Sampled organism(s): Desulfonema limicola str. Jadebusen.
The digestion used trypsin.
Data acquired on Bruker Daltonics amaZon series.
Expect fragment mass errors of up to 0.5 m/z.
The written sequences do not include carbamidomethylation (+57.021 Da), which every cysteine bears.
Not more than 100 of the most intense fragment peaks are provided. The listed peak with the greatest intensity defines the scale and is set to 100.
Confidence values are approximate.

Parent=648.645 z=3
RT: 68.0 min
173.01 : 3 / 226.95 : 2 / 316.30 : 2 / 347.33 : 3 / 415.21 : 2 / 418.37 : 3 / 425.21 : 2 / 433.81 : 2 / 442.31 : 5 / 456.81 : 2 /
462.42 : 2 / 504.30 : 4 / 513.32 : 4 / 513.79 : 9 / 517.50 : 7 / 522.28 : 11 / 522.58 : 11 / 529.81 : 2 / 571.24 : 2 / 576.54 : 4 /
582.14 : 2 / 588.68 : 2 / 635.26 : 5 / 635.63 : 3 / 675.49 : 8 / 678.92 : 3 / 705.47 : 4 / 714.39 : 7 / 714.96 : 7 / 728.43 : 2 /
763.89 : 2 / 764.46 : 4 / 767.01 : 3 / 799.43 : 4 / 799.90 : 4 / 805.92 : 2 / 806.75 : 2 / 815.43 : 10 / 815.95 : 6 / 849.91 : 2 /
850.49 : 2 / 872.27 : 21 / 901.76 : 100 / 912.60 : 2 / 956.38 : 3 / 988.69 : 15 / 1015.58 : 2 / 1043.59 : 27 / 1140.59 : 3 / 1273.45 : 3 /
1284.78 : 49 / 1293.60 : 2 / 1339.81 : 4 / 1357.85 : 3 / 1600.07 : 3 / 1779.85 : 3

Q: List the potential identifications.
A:
1. SIDPNDKDASPESAVATVK (confidence 99%)

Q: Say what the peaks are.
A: 316.30 b(3) | 347.33 y(3) | 418.37 y(4) | 513.32 b(10)-H2O++ | 517.50 y(5) | 522.28 b(10)++ | 635.26 b(12)++ | 675.49 y(7) | 678.92 b(13)++ | 705.47 b(14)-H2O++ | 714.39 b(14)++ | 763.89 b(15)++ | 799.43 b(16)++ | 849.91 b(17)++ | 872.27 y(17)++ | 901.76 y(9) | 988.69 y(10) | 1043.59 b(10) | 1140.59 b(11) | 1284.78 y(13)-H2O

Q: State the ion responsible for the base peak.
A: The ion y(9) gives the peak at m/z 901.76; it corresponds to the last 9 residues (PESAVATVK), charge 1+.

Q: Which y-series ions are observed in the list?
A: y3, y4, y5, y7, y9, y10 and y17.